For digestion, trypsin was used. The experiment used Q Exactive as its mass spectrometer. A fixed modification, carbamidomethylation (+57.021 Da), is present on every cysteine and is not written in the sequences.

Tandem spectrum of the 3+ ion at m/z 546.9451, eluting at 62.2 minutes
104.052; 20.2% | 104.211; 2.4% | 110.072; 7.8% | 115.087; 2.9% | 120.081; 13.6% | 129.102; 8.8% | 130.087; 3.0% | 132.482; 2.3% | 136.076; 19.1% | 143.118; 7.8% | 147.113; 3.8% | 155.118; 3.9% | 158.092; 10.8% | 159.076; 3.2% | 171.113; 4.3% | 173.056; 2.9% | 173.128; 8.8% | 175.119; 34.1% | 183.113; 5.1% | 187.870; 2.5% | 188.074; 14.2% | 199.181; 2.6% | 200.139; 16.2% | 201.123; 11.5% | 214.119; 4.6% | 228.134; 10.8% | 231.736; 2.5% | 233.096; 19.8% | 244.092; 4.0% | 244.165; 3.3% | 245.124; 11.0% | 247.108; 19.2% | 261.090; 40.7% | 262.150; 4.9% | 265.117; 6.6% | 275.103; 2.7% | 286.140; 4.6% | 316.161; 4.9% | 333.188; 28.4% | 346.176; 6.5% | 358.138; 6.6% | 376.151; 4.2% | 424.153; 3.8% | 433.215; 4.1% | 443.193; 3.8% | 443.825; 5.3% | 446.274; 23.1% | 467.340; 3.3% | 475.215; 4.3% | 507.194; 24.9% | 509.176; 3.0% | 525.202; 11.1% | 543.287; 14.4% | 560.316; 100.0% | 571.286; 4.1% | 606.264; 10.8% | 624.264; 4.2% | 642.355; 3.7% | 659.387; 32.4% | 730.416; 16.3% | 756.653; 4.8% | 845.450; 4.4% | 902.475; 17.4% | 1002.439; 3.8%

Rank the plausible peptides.
MEYTVIGDAVNLASR (prob. 99%)

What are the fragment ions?
175.119: y1; 262.150: y2; 333.188: y3; 446.274: y4; 560.316: y5; 659.387: y6; 730.416: y7; 845.450: y8; 902.475: y9; 261.090: b2; 424.153: b3; 525.202: b4; 624.264: b5; 158.092: y1-NH3; 245.124: y2-NH3; 316.161: y3-NH3; 543.287: y5-NH3; 642.355: y6-NH3; 507.194: b4-H2O; 606.264: b5-H2O; 233.096: a2; 143.118: int. IG-CO; 159.076: int. AS; 171.113: int. IG; 173.056: int. GD; 173.128: int. TV-CO; 183.113: int. TV-H2O; 200.139: int. NL-CO; 201.123: int. TV; 214.119: int. VN; 228.134: int. NL; 244.092: int. GDA; 247.108: int. YT-H2O; 265.117: int. YT; 286.140: int. IGD; 104.052: immonium M; 136.076: immonium Y

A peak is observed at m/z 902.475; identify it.
m/z 902.475 corresponds to y9, i.e. the last 9 residues (GDAVNLASR), charge 1+.

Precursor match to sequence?
Expected m/z 546.9434; deviation +3.1 ppm.

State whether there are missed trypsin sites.
None were missed.

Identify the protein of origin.
HAMP domain-containing protein (FUT82_09695, A0AAE6ITX7, Treponema phagedenis), residues 520 to 534; number of other genes with the same peptide: 3.